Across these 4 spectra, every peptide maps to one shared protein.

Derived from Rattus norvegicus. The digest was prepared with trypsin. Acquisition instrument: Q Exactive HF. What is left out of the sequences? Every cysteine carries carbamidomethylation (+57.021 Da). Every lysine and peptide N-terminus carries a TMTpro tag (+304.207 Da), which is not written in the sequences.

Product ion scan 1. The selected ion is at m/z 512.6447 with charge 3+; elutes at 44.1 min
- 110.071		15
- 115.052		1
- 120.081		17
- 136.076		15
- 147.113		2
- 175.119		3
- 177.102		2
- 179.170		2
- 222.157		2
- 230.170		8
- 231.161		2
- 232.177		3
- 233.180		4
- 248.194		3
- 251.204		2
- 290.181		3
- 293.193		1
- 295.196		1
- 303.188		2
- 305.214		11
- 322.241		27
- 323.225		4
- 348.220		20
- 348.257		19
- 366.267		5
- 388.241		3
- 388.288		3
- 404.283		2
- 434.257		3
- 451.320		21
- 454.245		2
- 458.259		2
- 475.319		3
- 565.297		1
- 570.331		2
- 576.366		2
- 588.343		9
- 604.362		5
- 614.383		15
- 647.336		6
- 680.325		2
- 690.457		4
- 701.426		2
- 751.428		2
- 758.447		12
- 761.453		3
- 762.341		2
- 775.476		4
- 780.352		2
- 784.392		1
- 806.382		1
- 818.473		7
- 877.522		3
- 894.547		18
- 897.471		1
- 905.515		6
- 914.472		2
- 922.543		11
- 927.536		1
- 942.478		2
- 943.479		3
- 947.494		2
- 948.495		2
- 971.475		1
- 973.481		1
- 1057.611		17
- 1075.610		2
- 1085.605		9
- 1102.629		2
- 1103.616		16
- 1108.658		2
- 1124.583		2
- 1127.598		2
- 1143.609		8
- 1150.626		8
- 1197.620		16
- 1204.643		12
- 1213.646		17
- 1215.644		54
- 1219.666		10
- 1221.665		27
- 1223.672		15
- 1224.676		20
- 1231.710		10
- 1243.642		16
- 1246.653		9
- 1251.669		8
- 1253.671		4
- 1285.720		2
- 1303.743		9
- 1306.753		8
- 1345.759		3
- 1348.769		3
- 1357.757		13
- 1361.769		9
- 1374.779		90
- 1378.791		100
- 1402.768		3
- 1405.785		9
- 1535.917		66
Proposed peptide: RGSLGFYK
Estimated probability: 99%
Fragment matches: 451.320 [y1] | 614.383 [y2] | 761.453 [y3] | 818.473 [y4] | 1075.610 [y7] | 231.161 [b1 2+] | 303.188 [b3 2+] | 775.476 [b5] | 388.241 [b5 2+] | 922.543 [b6] | 1085.605 [b7] | 588.343 [b3-NH3] | 701.426 [b4-NH3] | 758.447 [b5-NH3] | 905.515 [b6-NH3] | 894.547 [a6] | 1057.611 [a7] | 1535.917 [p] | 120.081 [imm(F)] | 136.076 [imm(Y)] | 305.214 [intact tag]

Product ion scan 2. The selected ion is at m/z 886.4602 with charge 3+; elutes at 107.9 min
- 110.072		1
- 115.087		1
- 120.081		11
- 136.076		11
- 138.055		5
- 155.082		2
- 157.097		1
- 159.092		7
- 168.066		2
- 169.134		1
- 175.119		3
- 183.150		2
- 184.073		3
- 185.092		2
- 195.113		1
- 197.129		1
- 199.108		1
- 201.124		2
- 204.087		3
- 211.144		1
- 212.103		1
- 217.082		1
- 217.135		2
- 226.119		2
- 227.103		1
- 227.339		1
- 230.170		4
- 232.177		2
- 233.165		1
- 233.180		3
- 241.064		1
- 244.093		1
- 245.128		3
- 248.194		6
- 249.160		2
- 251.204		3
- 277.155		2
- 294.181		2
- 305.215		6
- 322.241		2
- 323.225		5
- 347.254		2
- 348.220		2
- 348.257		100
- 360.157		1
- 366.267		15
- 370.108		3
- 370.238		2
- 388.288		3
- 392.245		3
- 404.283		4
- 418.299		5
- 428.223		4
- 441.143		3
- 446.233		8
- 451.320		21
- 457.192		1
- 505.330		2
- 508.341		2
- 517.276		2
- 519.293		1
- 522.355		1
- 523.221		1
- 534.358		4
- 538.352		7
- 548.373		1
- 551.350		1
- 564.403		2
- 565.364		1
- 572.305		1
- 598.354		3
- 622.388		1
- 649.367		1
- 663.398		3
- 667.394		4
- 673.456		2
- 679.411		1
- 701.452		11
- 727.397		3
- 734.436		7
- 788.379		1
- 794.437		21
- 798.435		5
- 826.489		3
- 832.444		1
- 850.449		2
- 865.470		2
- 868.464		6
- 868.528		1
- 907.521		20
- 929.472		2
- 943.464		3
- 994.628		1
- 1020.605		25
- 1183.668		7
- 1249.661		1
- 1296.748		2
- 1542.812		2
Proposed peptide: VFQDLLYLMDWMAEM[Oxidation]K
Estimated probability: 99%
Fragment matches: 451.320 [y1] | 598.354 [y2] | 727.397 [y3] | 798.435 [y4] | 929.472 [y5] | 404.283 [b1] | 551.350 [b2] | 679.411 [b3] | 794.437 [b4] | 907.521 [b5] | 1020.605 [b6] | 1183.668 [b7] | 1296.748 [b8] | 1542.812 [b10] | 534.358 [y2-CH4SO] | 663.398 [y3-CH4SO] | 734.436 [y4-CH4SO] | 360.157 [internal LMD] | 523.221 [internal YLMD] | 120.081 [imm(F)] | 136.076 [imm(Y)] | 159.092 [imm(W)] | 305.215 [intact tag]

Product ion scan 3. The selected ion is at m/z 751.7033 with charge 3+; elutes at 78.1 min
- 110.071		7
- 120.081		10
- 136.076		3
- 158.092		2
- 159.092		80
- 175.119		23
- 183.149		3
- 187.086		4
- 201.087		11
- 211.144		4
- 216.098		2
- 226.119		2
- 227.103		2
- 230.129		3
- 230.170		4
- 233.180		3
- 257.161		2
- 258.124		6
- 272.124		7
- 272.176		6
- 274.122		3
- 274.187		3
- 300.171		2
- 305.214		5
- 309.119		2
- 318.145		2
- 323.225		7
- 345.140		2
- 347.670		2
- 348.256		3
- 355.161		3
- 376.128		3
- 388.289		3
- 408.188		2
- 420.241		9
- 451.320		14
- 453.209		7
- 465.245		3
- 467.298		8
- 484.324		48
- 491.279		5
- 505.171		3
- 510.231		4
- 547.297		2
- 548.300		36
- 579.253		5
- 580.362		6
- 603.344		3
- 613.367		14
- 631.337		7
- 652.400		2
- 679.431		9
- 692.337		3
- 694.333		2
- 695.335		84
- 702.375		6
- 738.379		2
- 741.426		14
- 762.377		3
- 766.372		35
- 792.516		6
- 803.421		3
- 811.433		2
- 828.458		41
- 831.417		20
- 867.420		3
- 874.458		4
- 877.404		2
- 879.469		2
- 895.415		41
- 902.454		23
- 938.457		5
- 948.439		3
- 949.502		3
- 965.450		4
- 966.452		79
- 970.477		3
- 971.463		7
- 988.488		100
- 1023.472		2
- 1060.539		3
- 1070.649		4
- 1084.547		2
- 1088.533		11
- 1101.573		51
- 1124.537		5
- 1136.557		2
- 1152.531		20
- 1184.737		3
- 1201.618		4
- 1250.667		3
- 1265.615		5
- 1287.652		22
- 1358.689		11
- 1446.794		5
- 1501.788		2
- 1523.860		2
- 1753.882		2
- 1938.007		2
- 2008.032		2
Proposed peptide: DAGM[Oxidation]AEAWLCSQEPLVR
Estimated probability: 99%
Fragment matches: 175.119 [y1] | 274.187 [y2] | 484.324 [y4] | 613.367 [y5] | 741.426 [y6] | 828.458 [y7] | 988.488 [y8] | 1101.573 [y9] | 1287.652 [y10] | 1358.689 [y11] | 420.241 [b1] | 491.279 [b2] | 548.300 [b3] | 695.335 [b4] | 766.372 [b5] | 895.415 [b6] | 966.452 [b7] | 1152.531 [b8] | 1265.615 [b9] | 158.092 [y1-NH3] | 257.161 [y2-NH3] | 467.298 [y4-NH3] | 811.433 [y7-NH3] | 970.477 [y8-H2O] | 971.463 [y8-NH3] | 1084.547 [y9-NH3] | 631.337 [b4-CH4SO] | 702.375 [b5-CH4SO] | 831.417 [b6-CH4SO] | 877.404 [b6-H2O] | 902.454 [b7-CH4SO] | 948.439 [b7-H2O] | 1088.533 [b8-CH4SO] | 1201.618 [b9-CH4SO] | 738.379 [a5] | 867.420 [a6] | 938.457 [a7] | 1124.537 [a8] | 183.149 [internal PL-CO] | 201.087 [internal AE] | 211.144 [internal PL] | 216.098 [internal SQ] | 227.103 [internal EP] | 230.129 [internal AW-CO] | 258.124 [internal AW] | 272.124 [internal AEA] | 272.176 [internal WL-CO] | 274.122 [internal LC] | 300.171 [internal WL] | 345.140 [internal SQE] | 355.161 [internal QEP] | 376.128 [internal CSQ] | 505.171 [internal CSQE] | 159.092 [imm(W)] | 305.214 [intact tag]

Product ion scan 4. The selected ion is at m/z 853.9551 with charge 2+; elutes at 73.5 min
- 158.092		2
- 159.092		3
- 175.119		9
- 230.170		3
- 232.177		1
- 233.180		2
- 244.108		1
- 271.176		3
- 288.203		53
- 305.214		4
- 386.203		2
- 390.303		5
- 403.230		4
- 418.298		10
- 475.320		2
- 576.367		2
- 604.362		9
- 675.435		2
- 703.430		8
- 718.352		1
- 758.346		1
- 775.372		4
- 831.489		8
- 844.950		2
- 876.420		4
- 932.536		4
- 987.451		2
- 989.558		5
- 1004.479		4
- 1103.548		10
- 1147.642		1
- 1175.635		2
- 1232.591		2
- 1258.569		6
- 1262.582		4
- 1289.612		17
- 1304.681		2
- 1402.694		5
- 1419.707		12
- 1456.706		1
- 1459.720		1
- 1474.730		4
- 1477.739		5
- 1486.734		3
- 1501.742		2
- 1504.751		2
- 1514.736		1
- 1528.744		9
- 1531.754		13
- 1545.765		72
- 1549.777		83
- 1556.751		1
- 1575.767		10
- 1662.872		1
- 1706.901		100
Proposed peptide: LGEVQTGWEDLR
Estimated probability: 99%
Fragment matches: 175.119 [y1] | 288.203 [y2] | 403.230 [y3] | 718.352 [y5] | 775.372 [y6] | 876.420 [y7] | 1004.479 [y8] | 1103.548 [y9] | 1232.591 [y10] | 1289.612 [y11] | 418.298 [b1] | 475.320 [b2] | 604.362 [b3] | 703.430 [b4] | 831.489 [b5] | 932.536 [b6] | 989.558 [b7] | 1175.635 [b8] | 1304.681 [b9] | 1419.707 [b10] | 158.092 [y1-NH3] | 271.176 [y2-NH3] | 386.203 [y3-NH3] | 758.346 [y6-NH3] | 987.451 [y8-NH3] | 390.303 [a1] | 576.367 [a3] | 675.435 [a4] | 1147.642 [a8] | 844.950 [p-H2O 2+] | 1706.901 [p] | 159.092 [imm(W)] | 305.214 [intact tag]

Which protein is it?
Spectrin beta chain, non-erythrocytic 2 (Sptbn2, Q9QWN8).